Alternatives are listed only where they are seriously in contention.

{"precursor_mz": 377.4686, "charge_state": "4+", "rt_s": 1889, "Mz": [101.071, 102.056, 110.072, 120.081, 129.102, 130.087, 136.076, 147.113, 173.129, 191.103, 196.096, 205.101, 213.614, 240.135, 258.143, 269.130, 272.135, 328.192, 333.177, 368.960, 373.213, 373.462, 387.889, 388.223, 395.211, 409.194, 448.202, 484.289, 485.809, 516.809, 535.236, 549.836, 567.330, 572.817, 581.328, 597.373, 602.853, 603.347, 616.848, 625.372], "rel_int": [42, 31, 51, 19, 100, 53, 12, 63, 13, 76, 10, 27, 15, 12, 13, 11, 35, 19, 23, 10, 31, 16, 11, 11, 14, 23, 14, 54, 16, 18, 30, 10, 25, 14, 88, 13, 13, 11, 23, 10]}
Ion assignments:
* 147.11 = y1 +K
* 485.81 = y8(2+)
* 549.84 = y9(2+) +Q
* 272.14 = b2 +RD
* 409.19 = b3 +H
* 205.10 = b3(2+)
* 269.13 = b4(2+) +Q
* 516.81 = b8(2+)
* 581.33 = b9(2+) +E
* 387.89 = b9(3+)
* 616.85 = b10(2+) +A
* 129.10 = y1-H2O
* 130.09 = y1-NH3
* 258.14 = y2-NH3
* 196.10 = b3-H2O(2+)
* 395.21 = b6-NH3(2+)
* 572.82 = b9-NH3(2+)
* 373.21 = prec-NH3(4+)
* 101.07 = imm Q
* 102.06 = imm E
* 110.07 = imm H
* 373.46 = prec-NH3(4+) isotope
* 388.22 = b9(3+) isotope
Peptide candidates:
  RDHQLRLLEAQK 99%
Modified residues: none
Elemental formula: C64H111N23O19
Bond coverage: 7 of 11
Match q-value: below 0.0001
Protein: Kinesin-like protein KIF21A (Kif21a, Q9QXL2)
Location: 807-818
Precursor neutral mass: 1505.845 Da
Order not shown by the fragments: R1-D2, L5-L8

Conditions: Organism: Mus musculus. Sample conditions: strain: C57BL/10J; extract: SDS lysate, MED FASP LysC and trypsin digest. For digestion, trypsin was used. Instrument = Q Exactive HF; fragmentation = HCD.